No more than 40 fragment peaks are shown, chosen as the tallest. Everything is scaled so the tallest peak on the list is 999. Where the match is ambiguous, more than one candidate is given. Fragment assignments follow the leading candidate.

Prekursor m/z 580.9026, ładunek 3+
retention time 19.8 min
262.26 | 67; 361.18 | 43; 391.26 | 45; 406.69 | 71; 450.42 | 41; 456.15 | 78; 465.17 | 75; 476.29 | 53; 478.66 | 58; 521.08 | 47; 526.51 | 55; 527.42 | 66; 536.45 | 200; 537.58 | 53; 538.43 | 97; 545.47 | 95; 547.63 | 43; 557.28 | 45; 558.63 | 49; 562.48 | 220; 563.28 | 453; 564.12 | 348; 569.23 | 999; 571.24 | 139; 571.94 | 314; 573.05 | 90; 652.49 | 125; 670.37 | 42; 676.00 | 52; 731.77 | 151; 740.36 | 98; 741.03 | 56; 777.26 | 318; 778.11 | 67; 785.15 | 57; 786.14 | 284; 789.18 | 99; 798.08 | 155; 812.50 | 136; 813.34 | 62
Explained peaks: y2 +DK 262.26 | y3 +E 391.26 | y4 +F 538.43 | y5 +N 652.49 | y6 +C[+57.0215] 812.50 | y7^2+ +S 450.42 | y14^2+ 786.14 | b5 526.51 | b7 +GS 670.37 | b11^2+ 545.47 | b13^2+ +NF 676.00 | b14^2+ +E 740.36 | b15^2+ +D 798.08 | b15-H2O^2+ 789.18 | y9^2+ or b11-H2O^2+ 536.45 | b14-H2O^2+ or b14-NH3^2+ 731.77 | y6 M+1 813.34
Matches:
- AVSHMGSDGSC[+57.0215]NFEDK	99%
Modifications: carbamidomethylation on C11; Molecular formula: C69H105N21O28S2; Calculated mass: 1739.6879 Da; Precursor mass error: -1.1 ppm; Share of listed intensity explained: 33%; Residues whose order the peaks leave open: A1-V2, S3-M5, G6-S7, D8-G9

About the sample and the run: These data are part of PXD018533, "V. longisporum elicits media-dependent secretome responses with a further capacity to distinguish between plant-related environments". The sample was obtained from Verticillium longisporum. Sample conditions: strain: Vl43; material: culture supernatant (exoproteome); medium: simulated xylem medium; time: 4 days in test medium after 4 days pre-culture. Digestion of the proteins employed trypsin. The spectra come from LTQ Orbitrap Velos, and fragmentation was by CID. The fragment scans are low resolution (about ±0.5 m/z).